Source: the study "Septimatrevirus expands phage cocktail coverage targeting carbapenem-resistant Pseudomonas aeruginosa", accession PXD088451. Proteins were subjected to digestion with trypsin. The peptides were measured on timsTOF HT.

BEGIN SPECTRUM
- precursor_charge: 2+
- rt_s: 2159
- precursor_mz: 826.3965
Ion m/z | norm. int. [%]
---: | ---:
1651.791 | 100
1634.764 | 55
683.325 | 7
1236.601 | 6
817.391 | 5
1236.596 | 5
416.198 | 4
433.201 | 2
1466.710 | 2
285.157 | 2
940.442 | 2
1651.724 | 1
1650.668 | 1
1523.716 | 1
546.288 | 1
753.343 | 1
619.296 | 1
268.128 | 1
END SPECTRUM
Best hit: QGVMPAQQEHLGNDK
Certainty: high
Precursor error: +0.0 ppm
Share of listed intensity explained: 64%
Bonds covered: 8 of 14
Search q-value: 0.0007
Neutral mass: 1650.778 Da
Identified fragments: 1651.791 -> prec; 817.391 -> prec-H2O²⁺; 1236.596 -> y11; 416.198 -> b4; 433.201 -> y4; 1466.710 -> y13; 285.157 -> b3; 940.442 -> y8; 1523.716 -> y14; 546.288 -> y5; 753.343 -> b14²⁺; 268.128 -> b3-NH3